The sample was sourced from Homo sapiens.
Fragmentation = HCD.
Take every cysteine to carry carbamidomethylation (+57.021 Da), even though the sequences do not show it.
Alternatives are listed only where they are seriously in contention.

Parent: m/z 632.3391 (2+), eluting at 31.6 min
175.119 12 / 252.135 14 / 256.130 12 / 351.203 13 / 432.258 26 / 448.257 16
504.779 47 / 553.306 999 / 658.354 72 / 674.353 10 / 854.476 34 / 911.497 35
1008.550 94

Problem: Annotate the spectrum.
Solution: y1 +R at 175.119, y4 +GSI at 432.258, y6 +PE at 658.354, y8 +PV at 854.476, y9 +G at 911.497, y10 +P at 1008.550, y10^2 at 504.779, y11^2 +P at 553.306, b3 +SAP at 256.130, PPG internal at 252.135, PGPV internal at 351.203, PPGPV internal at 448.257

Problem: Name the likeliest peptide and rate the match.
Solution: SAPPGPVPEGSIR [very high]